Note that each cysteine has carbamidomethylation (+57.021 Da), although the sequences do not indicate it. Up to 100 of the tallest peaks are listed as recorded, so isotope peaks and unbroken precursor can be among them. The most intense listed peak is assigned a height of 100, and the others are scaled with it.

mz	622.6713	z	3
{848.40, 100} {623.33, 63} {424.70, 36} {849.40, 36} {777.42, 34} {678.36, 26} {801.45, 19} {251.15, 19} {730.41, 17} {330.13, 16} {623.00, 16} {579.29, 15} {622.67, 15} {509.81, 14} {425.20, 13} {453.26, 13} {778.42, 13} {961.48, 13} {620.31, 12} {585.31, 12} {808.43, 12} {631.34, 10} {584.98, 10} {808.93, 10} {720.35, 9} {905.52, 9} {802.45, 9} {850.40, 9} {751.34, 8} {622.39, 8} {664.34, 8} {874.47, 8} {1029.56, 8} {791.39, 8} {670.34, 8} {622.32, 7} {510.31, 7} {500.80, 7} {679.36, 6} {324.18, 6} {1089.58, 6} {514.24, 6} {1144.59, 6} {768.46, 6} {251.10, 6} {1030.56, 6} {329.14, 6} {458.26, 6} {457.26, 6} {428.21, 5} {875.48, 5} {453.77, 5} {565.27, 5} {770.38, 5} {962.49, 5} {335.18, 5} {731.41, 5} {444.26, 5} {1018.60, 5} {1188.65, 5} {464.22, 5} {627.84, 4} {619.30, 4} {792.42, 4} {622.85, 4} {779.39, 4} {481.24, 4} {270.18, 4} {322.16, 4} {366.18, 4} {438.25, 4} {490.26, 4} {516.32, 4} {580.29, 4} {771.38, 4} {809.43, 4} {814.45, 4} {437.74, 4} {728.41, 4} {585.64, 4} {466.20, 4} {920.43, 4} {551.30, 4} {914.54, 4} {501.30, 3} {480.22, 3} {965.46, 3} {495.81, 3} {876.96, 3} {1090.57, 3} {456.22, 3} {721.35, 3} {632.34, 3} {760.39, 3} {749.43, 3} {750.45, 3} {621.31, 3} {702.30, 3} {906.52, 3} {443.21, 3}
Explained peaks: b(2) at 251.15, internal-DNV at 329.14, y(3) at 335.18, b(3) at 366.18, y(8)^2 at 424.70, y(8)^2 M+1 at 425.20, internal-DNVV at 428.21, b(8)-H2O^2 at 444.26, b(8)^2 at 453.26, b(8)^2 M+1 at 453.77, y(4) at 464.22, internal-HDNV at 466.20, b(4) at 480.22, y(9)^2 at 481.24, b(9)-H2O^2 at 500.80, b(9)-H2O^2 M+1 at 501.30, b(9)^2 at 509.81, b(9)^2 M+1 at 510.31, a(5) at 551.30, b(5) at 579.29, b(5) M+1 at 580.29, y(16)^3 at 584.98, y(16)^3 M+1 at 585.31, y(16)^3 M+2 at 585.64, y(6) at 620.31, y(6) M+1 at 621.31, prec^3 at 622.67, b(6) at 678.36, b(6) M+1 at 679.36, a(7) at 749.43, b(7)-NH3 at 760.39, b(7) at 777.42, b(7) M+1 at 778.42, y(15)^2 at 808.43, y(15)^2 M+1 at 808.93, y(15)^2 M+2 at 809.43, y(8) at 848.40, y(8) M+1 at 849.40, y(8) M+2 at 850.40, y(16)^2 at 876.96, b(8) at 905.52, b(8) M+1 at 906.52, y(9) at 961.48, y(9) M+1 at 962.49, b(9) at 1018.60, y(10) at 1089.58, y(11) at 1188.65
Peptide call: IHDNVVVKIPMGVEGMK
How sure: 99%
Mods: none
Mass error: +0.9 ppm
Share of listed intensity explained: 58%
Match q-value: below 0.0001
Species: Myxococcus xanthus

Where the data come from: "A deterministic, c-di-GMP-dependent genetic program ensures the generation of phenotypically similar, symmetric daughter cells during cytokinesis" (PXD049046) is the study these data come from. Organism of origin: Myxococcus xanthus. Conditions of this sample: material: cells; treatment: biotin 100 µM and cephalexin 35 µg/ml; time: 4 h; medium: 1% CTT liquid medium; extract: streptavidin enrichment of biotinylated proteins, on-bead tryptic digest. Digestion of the proteins employed trypsin. Spectra from Orbitrap Exploris 480, fragmentation method HCD.